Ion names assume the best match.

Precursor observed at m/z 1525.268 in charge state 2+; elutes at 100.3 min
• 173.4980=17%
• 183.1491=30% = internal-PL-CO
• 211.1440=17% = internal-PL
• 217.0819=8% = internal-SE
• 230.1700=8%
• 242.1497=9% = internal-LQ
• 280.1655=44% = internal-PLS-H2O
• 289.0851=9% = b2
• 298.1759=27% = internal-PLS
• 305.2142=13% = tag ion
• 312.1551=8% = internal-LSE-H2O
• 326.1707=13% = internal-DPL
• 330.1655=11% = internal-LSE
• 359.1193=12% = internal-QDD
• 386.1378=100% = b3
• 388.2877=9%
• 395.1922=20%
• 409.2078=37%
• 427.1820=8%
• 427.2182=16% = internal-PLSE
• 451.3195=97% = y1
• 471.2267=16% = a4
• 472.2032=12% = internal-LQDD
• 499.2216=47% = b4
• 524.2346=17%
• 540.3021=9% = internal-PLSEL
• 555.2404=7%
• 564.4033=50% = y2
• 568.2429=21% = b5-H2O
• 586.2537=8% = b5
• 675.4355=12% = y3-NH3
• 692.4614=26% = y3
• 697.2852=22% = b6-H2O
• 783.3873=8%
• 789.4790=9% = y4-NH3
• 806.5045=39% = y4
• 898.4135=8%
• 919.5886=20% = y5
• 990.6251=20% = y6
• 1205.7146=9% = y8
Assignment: [Acetyl]-MDPLSELQDDLTLDDTSQALNQLK[TMTpro], probability 90%
Monoisotopic mass: 3048.5134 Da
Bond coverage: 11 of 23
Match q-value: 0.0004

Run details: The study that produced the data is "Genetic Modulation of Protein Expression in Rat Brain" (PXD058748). Sample species: Rattus norvegicus. Proteolysis: trypsin. Acquired on Orbitrap Fusion with HCD.